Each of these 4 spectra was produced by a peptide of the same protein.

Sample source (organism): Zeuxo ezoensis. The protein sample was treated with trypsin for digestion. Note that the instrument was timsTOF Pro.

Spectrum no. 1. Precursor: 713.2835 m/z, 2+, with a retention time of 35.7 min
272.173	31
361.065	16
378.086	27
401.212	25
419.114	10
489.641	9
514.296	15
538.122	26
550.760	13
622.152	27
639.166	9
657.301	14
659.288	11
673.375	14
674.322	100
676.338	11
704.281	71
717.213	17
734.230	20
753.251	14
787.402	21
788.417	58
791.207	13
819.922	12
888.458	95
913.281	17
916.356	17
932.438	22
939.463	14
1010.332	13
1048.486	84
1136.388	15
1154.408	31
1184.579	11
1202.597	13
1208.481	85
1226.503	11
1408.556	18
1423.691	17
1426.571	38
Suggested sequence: C(+57.02)GC(+57.02)C(+57.02)TIC(+57.02)LEPR
How sure: almost certain
Peak identities:
y2 272.173
b3 378.086
y3 401.212
y4 514.296
b4 538.122
b5 639.166
y5-NH3 657.301
y5 674.322
precursor-H2O^2 704.281
b6-H2O 734.230
y6 787.402
y7 888.458
y8 1048.486
b9-H2O 1136.388
b9 1154.408

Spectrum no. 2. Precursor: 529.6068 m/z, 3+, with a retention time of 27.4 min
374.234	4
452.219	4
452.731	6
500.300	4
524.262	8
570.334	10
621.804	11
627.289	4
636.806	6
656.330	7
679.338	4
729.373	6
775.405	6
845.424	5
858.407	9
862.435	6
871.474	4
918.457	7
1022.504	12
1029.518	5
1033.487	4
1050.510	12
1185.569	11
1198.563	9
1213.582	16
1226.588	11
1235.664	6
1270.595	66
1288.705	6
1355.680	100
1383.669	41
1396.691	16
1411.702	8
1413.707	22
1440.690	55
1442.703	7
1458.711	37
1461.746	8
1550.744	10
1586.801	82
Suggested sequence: TLTRRDC(+57.02)FYGIGK
How sure: highly likely
Peak identities:
y4 374.234
b7^2 452.219
b10-NH3^2 627.289
a8 1022.504
b8-NH3 1033.487
b8 1050.510
a9 1185.569
b9 1213.582
b10 1270.595
a11 1355.680
b11 1383.669
b12 1440.690
precursor 1586.801

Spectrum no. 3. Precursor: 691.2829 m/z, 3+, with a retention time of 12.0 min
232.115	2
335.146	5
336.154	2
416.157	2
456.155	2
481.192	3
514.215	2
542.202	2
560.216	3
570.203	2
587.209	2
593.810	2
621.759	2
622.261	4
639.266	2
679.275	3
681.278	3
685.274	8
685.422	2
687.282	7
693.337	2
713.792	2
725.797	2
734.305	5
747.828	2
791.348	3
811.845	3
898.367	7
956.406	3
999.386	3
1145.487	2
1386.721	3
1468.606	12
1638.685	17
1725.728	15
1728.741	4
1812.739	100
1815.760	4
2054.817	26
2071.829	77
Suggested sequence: C(+57.02)VSSGNPQGC(+57.02)YRQQDC(+57.02)R
How sure: almost certain
Peak identities:
a2 232.115
y2 335.146
b4-H2O 416.157
y4-H2O 560.216
y9^2 621.759
precursor-H2O^3 685.274
y11-NH3^2 725.797
y11^2 734.305
b13^2 747.828
y12^2 791.348
b14^2 811.845
y15-NH3^2 898.367
y16^2 956.406
y13 1638.685
y14 1725.728
y15 1812.739

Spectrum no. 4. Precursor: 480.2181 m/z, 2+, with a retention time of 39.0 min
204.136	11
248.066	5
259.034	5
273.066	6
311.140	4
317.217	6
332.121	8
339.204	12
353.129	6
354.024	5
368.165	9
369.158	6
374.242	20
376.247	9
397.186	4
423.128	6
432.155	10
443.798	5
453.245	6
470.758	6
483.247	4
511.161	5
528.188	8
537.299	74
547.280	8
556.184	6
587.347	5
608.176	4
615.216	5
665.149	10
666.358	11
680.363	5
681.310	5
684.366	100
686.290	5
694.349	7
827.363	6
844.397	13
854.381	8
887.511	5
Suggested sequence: DC(+57.02)FYGIGK
How sure: almost certain
Peak identities:
y2 204.136
a2 248.066
y3 317.217
y4 374.242
b3 423.128
internal C(+57.02)FYG 528.188
y5 537.299
y6 684.366
y7-NH3 827.363
y7 844.397

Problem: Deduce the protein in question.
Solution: Putative keratin-associated protein (A0A8K1W198).

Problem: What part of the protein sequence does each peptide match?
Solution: TLTRRDCFYGIGK (36-48), DCFYGIGK (41-48), CVSSGNPQGCYRQQDCR (254-270), CGCCTICLEPR (623-633).

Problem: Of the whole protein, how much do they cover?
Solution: Together they cover 41 out of 633 residues (6%).